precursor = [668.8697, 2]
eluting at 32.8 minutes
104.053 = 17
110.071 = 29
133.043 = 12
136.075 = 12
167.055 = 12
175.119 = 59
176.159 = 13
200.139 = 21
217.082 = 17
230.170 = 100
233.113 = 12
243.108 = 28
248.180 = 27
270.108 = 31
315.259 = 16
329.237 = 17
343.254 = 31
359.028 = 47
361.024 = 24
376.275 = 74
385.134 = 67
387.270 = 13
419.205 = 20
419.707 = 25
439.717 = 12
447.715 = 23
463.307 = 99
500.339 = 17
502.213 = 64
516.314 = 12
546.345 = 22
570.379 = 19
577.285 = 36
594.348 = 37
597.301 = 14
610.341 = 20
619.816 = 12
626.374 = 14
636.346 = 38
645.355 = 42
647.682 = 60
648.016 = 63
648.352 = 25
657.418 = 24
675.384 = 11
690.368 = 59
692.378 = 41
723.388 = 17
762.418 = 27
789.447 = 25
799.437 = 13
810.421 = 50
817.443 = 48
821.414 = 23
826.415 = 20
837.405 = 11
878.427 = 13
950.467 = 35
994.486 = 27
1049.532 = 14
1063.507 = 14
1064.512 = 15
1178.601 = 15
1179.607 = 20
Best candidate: (tmt)-IYADEEVLR - 0.99
Modifications: a TMT 6/10/11-plex tag on the N-terminus
Precursor mass error: +0.8 ppm
Explained intensity: 23%
Bonds covered: 6 of 8
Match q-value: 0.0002
Source protein: Proline--tRNA ligase (proS, A0A6P1ZGF5)
Position in protein: 345-353
Protein's organism: Oceanidesulfovibrio marinus
Stretches of unproven order: Y2-D4
Ion assignments: 175.12 = y(1) +R; 387.27 = y(3) +VL; 516.31 = y(4) +E; 645.36 = y(5) +E; 994.49 = y(8) +YAD; 343.25 = b(1) +(tmt)-I; 692.38 = b(4) +YAD; 821.41 = b(5) +E; 950.47 = b(6) +E; 1049.53 = b(7) +V; 315.26 = a(1); 136.08 = imm. Y; 230.17 = tag ion
Likely interfering peptide: (tmt)-M(ox)AEIM(ox)GANISEMSK(tmt), charge 3, m/z 668.01; its peaks: 376.28 = y(1); 463.31 = y(2); 577.29 = b(3); 594.35 = y(3); 690.37 = b(4); 723.39 = y(4); 810.42 = y(5); 837.41 = b(5)

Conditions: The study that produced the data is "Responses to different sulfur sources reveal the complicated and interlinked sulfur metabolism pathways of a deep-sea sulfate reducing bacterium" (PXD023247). Taxonomy: Oceanidesulfovibrio marinus. The sample: run type: fraction series; strain: CS1; material: cells. The peptides result from digestion with trypsin. The peptide ions were fragmented by HCD; the mass spectrometer was Q Exactive Plus.